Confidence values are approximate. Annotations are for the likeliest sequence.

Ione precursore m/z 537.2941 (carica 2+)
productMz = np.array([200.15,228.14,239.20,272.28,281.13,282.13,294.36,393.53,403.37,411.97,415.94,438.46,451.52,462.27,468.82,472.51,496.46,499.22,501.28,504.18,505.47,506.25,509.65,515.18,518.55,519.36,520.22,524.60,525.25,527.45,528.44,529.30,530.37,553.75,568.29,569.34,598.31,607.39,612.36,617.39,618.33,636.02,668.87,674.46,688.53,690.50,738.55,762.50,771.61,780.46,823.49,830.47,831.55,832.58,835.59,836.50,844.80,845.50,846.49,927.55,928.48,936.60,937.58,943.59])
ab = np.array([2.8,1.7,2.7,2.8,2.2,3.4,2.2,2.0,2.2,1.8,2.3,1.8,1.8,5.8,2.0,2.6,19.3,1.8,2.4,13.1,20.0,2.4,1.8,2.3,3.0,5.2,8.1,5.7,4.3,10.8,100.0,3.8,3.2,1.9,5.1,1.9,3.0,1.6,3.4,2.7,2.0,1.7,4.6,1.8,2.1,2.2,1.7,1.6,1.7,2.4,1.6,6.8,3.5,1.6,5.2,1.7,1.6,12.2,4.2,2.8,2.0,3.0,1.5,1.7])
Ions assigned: {"239.20": "b2+", "294.36": "y2+", "462.27": "y4+", "468.82": "y8++", "528.44": "parent-H2O++", "612.36": "b5+", "688.53": "y6+", "780.46": "b7+", "835.59": "y7+", "836.50": "y7+ 13C", "927.55": "b8+", "928.48": "b8+ 13C", "936.60": "y8+", "937.58": "y8+ 13C"}
Peptide matches:
* HTM(ox)LLPAFK [0.99]
Formula: C50H80N12O12S | Mass error: -0.3 ppm | Bonds covered: 6 of 8 | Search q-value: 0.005 | Neutral mass: 1072.574 Da

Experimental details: Species in the dataset: Bathymodiolus thermophilus and Bathymodiolus azoricus. Experimental condition: material: gill tissue. The peptides come from proteins digested with trypsin. Fragment masses are of low resolution, good to about 0.5 m/z.